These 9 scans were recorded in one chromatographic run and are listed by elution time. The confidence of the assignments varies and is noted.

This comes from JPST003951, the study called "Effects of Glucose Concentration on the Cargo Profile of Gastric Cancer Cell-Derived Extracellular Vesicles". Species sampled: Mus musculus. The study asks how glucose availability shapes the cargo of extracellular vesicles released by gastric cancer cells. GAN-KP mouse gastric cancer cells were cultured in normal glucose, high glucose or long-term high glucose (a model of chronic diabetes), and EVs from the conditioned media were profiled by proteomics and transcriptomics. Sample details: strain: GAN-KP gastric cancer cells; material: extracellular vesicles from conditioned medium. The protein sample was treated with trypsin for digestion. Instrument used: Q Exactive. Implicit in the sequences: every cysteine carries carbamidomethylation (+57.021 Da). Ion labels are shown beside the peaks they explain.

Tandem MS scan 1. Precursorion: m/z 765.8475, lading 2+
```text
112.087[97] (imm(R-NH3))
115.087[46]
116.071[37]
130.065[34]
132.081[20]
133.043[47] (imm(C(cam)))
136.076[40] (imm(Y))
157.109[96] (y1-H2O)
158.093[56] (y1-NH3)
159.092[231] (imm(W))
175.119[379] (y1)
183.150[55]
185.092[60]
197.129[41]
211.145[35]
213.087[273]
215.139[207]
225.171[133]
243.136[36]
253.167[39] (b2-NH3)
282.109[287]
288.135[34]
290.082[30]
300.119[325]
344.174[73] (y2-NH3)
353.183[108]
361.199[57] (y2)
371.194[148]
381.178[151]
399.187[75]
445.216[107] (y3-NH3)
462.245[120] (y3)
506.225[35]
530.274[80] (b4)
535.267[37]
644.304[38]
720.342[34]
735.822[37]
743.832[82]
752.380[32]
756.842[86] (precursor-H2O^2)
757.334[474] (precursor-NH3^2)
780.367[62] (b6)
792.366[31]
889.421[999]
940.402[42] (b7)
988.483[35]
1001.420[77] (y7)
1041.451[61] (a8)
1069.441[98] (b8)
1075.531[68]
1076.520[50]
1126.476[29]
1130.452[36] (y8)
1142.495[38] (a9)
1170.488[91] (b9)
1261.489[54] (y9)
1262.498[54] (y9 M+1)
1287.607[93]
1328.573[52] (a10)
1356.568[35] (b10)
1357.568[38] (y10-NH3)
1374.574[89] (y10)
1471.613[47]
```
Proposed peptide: RLMESYCETWR, 99%

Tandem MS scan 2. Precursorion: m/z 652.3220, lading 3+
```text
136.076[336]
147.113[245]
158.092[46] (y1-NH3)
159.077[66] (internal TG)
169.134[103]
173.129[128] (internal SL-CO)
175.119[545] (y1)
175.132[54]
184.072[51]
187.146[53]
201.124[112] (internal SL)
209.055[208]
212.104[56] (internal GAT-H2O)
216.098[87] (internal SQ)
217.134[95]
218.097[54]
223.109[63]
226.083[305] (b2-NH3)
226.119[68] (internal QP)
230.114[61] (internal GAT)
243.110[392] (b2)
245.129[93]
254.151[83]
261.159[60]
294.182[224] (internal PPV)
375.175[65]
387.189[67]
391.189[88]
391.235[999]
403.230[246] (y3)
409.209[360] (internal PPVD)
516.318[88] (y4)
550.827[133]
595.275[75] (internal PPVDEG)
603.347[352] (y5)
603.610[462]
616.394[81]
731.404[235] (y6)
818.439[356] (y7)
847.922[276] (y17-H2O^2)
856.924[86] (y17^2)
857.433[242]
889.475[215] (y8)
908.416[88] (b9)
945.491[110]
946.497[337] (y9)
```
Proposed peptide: NQPPVDEGATGASQSLLDR, 99%

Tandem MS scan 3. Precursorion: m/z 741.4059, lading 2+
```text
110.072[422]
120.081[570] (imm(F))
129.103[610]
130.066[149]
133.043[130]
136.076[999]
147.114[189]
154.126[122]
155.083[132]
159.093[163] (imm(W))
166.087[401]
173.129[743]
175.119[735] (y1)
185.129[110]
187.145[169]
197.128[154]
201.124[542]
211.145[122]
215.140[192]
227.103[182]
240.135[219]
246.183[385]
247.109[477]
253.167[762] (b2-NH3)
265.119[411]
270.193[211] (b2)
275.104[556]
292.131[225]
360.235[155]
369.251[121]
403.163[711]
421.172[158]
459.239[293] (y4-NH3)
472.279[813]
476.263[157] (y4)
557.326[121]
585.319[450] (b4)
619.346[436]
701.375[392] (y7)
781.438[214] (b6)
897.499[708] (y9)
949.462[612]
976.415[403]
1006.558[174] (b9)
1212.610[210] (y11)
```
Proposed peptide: LRWEPVPGAPGFR, 90%
Probable co-eluting peptide: EYQISAGDFPEVK, charge 2, m/z 741.87; its peaks: 147.114 = y1, 246.183 = y2, 421.172 = b3, 472.279 = y4, 619.346 = y5, 949.462 = y9

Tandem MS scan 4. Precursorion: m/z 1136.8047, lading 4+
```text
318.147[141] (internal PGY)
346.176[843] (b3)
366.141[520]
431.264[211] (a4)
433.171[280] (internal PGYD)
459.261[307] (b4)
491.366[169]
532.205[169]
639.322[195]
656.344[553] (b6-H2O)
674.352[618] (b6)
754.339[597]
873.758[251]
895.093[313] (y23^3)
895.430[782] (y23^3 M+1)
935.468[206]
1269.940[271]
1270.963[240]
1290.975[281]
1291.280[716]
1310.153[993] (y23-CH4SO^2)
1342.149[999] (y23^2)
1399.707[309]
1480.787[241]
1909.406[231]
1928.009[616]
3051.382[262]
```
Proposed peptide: TPFITNPGYDTENGIQLPGTTHQQPSVGQQM[+15.9949]IFEEHGFRR, 60%

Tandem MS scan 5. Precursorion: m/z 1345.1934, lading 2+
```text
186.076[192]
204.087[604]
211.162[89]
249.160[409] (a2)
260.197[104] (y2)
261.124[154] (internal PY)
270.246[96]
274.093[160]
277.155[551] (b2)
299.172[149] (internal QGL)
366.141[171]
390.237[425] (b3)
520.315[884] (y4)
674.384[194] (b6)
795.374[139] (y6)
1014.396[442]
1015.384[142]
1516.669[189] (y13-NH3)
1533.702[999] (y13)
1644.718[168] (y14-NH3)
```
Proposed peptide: IYIVQGLQLQPQDNNGLCDPYIK, 90%

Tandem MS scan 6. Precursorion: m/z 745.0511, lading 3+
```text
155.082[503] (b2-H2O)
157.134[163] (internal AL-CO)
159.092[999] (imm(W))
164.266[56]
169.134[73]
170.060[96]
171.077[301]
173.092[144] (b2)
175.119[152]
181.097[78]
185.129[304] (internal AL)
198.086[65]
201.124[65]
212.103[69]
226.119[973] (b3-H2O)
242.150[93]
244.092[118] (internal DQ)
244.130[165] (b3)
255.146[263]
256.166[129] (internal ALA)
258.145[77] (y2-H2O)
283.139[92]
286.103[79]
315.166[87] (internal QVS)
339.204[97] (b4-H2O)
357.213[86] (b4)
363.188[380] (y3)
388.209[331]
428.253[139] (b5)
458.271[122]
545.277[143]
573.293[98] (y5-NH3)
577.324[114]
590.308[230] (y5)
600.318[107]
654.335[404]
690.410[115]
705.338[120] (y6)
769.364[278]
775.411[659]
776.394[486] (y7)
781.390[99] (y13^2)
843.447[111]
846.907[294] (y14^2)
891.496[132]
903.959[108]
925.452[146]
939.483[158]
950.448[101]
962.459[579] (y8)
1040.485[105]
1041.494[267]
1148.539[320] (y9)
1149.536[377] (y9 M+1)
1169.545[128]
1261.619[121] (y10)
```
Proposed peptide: ATALAIMGDKLWWADQVSEK, 99%

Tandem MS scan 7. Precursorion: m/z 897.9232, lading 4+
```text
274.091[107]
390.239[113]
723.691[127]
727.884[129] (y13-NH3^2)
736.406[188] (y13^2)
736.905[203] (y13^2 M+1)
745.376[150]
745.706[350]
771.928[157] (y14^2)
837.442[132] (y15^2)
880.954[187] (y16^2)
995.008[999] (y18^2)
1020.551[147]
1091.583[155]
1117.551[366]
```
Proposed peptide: NDYSYWLSTPEPM[+15.9949]PMSMAPISGDNIRPFISR, 60%

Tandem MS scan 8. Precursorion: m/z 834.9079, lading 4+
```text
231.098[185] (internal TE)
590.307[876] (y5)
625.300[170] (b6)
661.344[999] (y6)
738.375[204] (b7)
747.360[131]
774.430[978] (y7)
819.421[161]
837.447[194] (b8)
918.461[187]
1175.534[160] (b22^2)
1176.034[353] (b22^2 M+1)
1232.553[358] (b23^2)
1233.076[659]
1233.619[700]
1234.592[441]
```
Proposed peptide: ADSTHLLVFSTESAFHYEADGANVLAGIMNR, 90%

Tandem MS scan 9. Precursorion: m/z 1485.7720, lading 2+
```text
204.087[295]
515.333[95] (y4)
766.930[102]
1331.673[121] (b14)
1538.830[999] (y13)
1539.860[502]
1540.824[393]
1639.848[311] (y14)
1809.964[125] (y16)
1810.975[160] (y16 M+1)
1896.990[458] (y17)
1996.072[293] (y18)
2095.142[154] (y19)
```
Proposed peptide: EVTSDSGSIVVSGLTPGVEYTYTIQVLR, 90%